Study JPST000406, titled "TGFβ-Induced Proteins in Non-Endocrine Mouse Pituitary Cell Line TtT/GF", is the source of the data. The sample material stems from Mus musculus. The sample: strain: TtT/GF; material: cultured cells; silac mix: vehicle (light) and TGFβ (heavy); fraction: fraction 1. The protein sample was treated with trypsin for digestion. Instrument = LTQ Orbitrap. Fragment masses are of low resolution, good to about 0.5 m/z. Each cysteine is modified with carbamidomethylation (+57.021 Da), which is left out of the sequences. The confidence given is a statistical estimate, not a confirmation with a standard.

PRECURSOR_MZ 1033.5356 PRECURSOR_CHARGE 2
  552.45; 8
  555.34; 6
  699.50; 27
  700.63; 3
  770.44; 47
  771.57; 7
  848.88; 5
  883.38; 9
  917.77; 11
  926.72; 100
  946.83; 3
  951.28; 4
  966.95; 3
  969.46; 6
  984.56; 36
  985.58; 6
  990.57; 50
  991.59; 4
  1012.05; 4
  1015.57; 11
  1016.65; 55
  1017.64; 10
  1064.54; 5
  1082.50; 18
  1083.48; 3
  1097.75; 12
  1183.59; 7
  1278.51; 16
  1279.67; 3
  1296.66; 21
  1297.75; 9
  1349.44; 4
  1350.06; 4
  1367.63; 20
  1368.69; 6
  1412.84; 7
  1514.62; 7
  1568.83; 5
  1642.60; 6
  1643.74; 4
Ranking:
1) DVPWGVDSLITLAFQDQR(+6.02) [0.99]
Modifications: a heavy SILAC label on R18 | Elemental formula: C87[13C]6H142N24O29 | Precursor mass error: -0.5 ppm | Backbone bonds with an ion: 10 of 17 | Taxon: Mus musculus | Neutral mass: 2065.057 Da | Order taken from the database: D1-V2, P3-W4, D7-L9, Q15-R18
Fragment annotation:
552.45 y4+
555.34 b5+
699.50 y5+
700.63 y5+ M+1
770.44 y6+
771.57 y6+ M+1
883.38 y7+
917.77 y16-H2O++
926.72 y16++
951.28 b9-H2O+
969.46 b9+
984.56 y8+
985.58 y8+ M+1
1064.54 b10-H2O+
1082.50 b10+
1083.48 b10+ M+1
1097.75 y9+
1183.59 b11+
1278.51 b12-H2O+
1296.66 b12+
1367.63 b13+
1368.69 b13+ M+1
1412.84 y12+
1514.62 b14+
1568.83 y14+